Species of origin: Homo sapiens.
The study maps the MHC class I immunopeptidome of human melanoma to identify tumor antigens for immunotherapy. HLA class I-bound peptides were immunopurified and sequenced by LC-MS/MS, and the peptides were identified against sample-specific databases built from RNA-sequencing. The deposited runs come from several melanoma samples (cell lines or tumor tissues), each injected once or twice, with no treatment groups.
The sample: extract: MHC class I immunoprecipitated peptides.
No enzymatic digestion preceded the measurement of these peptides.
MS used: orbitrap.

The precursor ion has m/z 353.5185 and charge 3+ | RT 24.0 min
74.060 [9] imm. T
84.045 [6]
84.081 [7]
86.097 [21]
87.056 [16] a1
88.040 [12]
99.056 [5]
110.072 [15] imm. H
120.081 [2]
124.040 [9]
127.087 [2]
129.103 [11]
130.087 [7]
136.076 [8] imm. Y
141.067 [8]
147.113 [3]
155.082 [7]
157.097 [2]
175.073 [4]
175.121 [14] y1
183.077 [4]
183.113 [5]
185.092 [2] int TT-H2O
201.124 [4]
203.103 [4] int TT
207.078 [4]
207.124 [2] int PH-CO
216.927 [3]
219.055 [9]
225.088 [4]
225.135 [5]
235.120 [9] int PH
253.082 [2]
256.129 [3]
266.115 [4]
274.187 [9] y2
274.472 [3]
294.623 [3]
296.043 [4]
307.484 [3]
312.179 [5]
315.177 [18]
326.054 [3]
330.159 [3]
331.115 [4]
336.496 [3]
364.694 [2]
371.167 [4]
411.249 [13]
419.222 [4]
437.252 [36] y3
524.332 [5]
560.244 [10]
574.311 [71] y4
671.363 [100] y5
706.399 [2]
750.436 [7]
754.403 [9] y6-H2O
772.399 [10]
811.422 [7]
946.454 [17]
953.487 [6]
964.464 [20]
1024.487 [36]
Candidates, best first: {"NATTPHYVR": "99%"}
Chemical formula: C46H71N15O14
Theoretical neutral mass: 1057.5305 Da
Backbone bonds with an ion: 5 of 8
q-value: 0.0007
Neutral mass: 1057.534 Da
Order not shown by the fragments: N1-T4